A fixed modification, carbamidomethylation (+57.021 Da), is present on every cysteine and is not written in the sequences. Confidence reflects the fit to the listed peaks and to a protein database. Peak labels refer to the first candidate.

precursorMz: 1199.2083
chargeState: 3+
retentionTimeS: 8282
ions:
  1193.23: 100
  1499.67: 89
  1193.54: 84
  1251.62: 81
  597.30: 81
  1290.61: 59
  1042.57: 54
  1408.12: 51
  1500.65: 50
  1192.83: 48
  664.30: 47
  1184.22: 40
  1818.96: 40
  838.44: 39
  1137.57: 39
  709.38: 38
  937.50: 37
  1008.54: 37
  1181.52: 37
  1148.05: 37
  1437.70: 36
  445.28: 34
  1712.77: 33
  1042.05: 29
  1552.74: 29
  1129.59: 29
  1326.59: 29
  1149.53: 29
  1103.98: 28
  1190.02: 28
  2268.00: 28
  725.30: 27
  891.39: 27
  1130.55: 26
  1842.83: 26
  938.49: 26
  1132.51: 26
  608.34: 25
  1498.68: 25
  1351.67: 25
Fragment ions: 445.28 y4; 608.34 y5; 709.38 y6; 838.44 y7; 937.50 y8; 1008.54 y9; 1251.62 y11; 1437.70 y13; 1552.74 y14; 1712.77 y15; 725.30 b6
First choice: NICHEAKNYFDFTLECDSVDQAVETYGLQK via the M+1 peak (confidence 50%); alternatively NICHEAKN[+0.9840]YFDFTLECDSVDQAVETYGLQK (confidence 25%)
Either deamidation, or the instrument picked a heavier isotope.

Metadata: Species listed for the study: Homo sapiens and Mus musculus. Proteolysis was carried out with trypsin. The data come from Q Exactive.